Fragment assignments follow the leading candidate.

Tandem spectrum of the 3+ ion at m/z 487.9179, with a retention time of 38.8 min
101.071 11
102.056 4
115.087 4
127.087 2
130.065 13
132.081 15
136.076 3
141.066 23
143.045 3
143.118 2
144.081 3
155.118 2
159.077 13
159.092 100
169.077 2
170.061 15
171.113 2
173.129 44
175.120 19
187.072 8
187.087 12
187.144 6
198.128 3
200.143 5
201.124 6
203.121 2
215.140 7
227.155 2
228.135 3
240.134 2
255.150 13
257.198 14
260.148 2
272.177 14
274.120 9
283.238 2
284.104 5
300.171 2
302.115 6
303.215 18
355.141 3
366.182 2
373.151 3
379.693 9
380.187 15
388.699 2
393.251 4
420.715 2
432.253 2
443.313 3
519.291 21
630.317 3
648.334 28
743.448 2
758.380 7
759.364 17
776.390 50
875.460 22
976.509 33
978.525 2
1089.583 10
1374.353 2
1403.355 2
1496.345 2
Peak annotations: 175.120 is y1+ +R, 303.215 is y2+ +K, 432.253 is y3+ +E, 519.291 is y4+ +S, 260.148 is y4++, 648.334 is y5+ +E, 776.390 is y6+ +Q, 388.699 is y6++, 875.460 is y7+ +V, 976.509 is y8+ +T, 1089.583 is y9+ +L, 187.072 is b2+ +AD, 373.151 is b3+ +W, 630.317 is y5-H2O+, 758.380 is y6-H2O+, 759.364 is y6-NH3+, 379.693 is y6-H2O++, 380.187 is y6-NH3++, 355.141 is b3-H2O+, 159.077 is a2+, 173.129 is int TV-CO, 187.144 is int LT-CO, 201.124 is int TV, 215.140 is int LT, 228.135 is int VQ, 272.177 is int WL-CO, 274.120 is int DW-CO, 300.171 is int WL, 302.115 is int DW, 101.071 is immonium Q, 102.056 is immonium E, 159.092 is immonium W
Suggested sequence: ADWLTVQESEKR 99%
Mods: none
Stretches of unproven order: A1-D2

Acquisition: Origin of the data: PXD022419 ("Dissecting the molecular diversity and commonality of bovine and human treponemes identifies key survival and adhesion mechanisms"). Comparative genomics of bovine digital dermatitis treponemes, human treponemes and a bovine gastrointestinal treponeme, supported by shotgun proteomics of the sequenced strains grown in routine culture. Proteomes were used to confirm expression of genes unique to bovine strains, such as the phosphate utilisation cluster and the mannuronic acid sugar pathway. Experimental condition: material: cell pellet. The peptides result from digestion with trypsin. Mass spectrometer: Q Exactive.